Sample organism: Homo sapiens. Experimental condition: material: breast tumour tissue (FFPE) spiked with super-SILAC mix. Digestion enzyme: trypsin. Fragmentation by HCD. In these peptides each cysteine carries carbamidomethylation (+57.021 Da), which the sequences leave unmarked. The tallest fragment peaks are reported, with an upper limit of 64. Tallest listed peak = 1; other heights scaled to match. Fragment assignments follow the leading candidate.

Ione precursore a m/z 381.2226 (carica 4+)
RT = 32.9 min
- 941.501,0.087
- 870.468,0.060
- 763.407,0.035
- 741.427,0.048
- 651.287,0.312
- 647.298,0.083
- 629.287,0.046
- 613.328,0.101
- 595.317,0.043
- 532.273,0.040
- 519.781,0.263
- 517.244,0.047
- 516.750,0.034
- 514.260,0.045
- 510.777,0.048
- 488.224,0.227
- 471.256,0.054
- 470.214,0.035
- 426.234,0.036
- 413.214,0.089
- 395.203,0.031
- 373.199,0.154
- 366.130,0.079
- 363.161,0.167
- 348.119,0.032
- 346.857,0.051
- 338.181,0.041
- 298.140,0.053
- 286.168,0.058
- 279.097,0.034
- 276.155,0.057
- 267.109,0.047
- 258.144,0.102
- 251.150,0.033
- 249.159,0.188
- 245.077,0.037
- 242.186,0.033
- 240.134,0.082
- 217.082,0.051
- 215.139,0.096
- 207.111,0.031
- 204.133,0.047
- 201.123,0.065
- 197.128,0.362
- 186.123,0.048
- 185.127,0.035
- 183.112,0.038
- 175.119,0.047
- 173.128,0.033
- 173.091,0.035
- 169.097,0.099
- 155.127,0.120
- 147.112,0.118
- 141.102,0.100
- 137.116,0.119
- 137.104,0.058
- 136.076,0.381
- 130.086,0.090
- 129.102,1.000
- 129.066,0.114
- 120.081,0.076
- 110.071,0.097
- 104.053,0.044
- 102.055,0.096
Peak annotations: 147.112 y1 +K, 276.155 y2 +E, 413.214 y3 +H, 207.111 y3++, 613.328 y5 +SL, 741.427 y6 +K, 870.468 y7 +E, 941.501 y8 +A, 471.256 y8++, 519.781 y9++ +P, 346.857 y9+++, 129.102 y1-H2O, 130.086 y1-NH3, 258.144 y2-H2O, 395.203 y3-H2O, 595.317 y5-H2O, 510.777 y9-H2O++, 102.055 a1, 215.139 a2, 298.140 PAE internal, 338.181 SLH internal, 426.234 KPAE internal, 110.071 immonium H
Putative peptide: EIIKPAEKSLHEK
How sure: 0.99
Formula: C68H116N18O21; Calculated mass: 1520.8562 Da; Precursor mass error: +3.3 ppm; Share of listed intensity explained: 42%; Species: Homo sapiens; Precursor neutral mass: 1520.861 Da